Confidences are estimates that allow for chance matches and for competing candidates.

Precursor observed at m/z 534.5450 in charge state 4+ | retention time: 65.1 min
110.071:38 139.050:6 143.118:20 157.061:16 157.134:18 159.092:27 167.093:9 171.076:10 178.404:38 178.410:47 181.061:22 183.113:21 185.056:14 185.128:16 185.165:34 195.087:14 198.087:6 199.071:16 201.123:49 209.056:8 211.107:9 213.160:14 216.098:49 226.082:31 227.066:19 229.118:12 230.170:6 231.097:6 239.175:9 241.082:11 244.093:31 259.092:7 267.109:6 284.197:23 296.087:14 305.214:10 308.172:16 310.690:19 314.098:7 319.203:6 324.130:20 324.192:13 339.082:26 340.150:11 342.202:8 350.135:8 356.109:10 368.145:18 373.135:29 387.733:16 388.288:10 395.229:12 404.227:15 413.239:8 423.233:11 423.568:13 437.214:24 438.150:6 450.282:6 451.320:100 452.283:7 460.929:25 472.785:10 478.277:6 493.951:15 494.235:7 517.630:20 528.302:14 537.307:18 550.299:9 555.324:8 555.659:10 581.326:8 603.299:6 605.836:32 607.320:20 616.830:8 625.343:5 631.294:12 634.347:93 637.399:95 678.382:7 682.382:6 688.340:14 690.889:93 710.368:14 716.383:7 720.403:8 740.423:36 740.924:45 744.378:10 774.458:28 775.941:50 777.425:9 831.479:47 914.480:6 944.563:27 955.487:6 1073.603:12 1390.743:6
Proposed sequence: NEEVLAVLGHELGHWK(+304.21)
Assignment confidence: 99%
Mods: a TMTpro tag on K16
Elemental formula: C91[13C]7H152N24[15N]2O27
Mass error: +0.6 ppm
Matched intensity: 73%
Protein: CAAX prenyl protease 1 homolog (ZMPSTE24, O75844)
Species: Homo sapiens
Observed mass: 2134.151 Da
Residues the ladder does not order: N1-E2
Explained peaks: 451.320 y1 +K(+304.21); 637.399 y2 +W; 319.203 y2++; 774.458 y3 +H; 387.733 y3++; 831.479 y4 +G; 944.563 y5 +L; 472.785 y5++; 1073.603 y6 +E; 537.307 y6++; 605.836 y7++ +H; 404.227 y7+++; 634.347 y8++ +G; 423.233 y8+++; 690.889 y9++ +L; 460.929 y9+++; 740.423 y10++ +V; 493.951 y10+++; 775.941 y11++ +A; 517.630 y11+++; 555.324 y12+++ +L; 244.093 b2 +NE; 373.135 b3 +E; 310.690 y2-NH3++; 528.302 y6-H2O++; 625.343 y8-H2O++; 682.382 y9-NH3++; 226.082 b2-H2O; 227.066 b2-NH3; 356.109 b3-NH3; 216.098 a2; 157.134 internal-LA-CO; 167.093 internal-GH-CO; 185.128 internal-LA; 185.165 internal-VL-CO; 195.087 internal-GH; 201.123 internal-EV-CO; 211.107 internal-EV-H2O; 213.160 internal-VL; 229.118 internal-EV; 231.097 internal-EE-CO; 241.082 internal-EE-H2O; 259.092 internal-EE; 267.109 internal-HE; 284.197 internal-VLA; 308.172 internal-LGH; 324.130 internal-GHE; 324.192 internal-EVL-H2O; 342.202 internal-EVL; 413.239 internal-EVLA; 437.214 internal-LGHE; 110.071 immonium H; 159.092 immonium W; 305.214 whole tag; 423.568 y8+++ 13C; 555.659 y12+++ 13C; 740.924 y10++ 13C

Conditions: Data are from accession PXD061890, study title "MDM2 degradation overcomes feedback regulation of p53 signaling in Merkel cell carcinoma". The sample material stems from Homo sapiens. enzyme=trypsin. Fragment spectra were generated by HCD and measured on Orbitrap Fusion Lumos.